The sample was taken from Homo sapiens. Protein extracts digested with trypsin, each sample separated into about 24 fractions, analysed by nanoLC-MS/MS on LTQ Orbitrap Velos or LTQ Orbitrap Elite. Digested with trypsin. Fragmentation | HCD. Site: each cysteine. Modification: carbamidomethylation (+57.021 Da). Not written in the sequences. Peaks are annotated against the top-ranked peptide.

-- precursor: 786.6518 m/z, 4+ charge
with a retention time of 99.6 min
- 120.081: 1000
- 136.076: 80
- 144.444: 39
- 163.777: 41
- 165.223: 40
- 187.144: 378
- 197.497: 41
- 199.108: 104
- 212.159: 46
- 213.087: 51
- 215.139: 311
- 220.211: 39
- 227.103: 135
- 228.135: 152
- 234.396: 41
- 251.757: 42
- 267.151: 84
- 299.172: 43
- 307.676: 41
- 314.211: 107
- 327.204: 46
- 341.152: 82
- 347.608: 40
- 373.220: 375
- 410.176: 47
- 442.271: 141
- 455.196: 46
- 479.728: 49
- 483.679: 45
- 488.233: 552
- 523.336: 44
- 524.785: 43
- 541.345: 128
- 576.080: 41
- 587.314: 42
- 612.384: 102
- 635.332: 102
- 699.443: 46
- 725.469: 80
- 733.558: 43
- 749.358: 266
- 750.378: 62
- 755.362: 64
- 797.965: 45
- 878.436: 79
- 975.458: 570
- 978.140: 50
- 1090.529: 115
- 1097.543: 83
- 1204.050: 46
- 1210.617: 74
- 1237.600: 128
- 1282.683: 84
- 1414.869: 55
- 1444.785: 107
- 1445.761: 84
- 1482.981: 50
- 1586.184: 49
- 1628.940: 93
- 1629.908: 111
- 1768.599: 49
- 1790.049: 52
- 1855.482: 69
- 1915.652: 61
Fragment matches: 373.220 [y3 +PTR] | 635.332 [y5 +FD] | 749.358 [y6 +N] | 975.458 [y8 +PE] | 488.233 [y8^2] | 215.139 [b2 +TL] | 314.211 [b3 +V] | 442.271 [b4 +Q] | 541.345 [b5 +V] | 612.384 [b6 +A] | 725.469 [b7 +I] | 479.728 [y8-17^2] | 523.336 [b5-18] | 797.965 [b15-18^2] | 187.144 [a2] | 199.108 [PT internal] | 213.087 [DP internal] | 227.103 [EP internal] | 228.135 [VQ internal] | 299.172 [QVA internal] | 327.204 [VQV internal] | 410.176 [FFD internal] | 120.081 [F immonium] | 136.076 [Y immonium]
Putative peptide: TLVQVAIYALGREPTFFFDPENFDPTR (90%)
Modifications: none
Formula: C147H215N35O42
Theoretical neutral mass: 3142.5764 Da
Precursor error: +0.5 ppm
Protein match: Cholesterol side-chain cleavage enzyme, mitochondrial (CYP11A1, P05108)
Residues: 413-439
Taxon: Homo sapiens
Precursor neutral mass: 3142.578 Da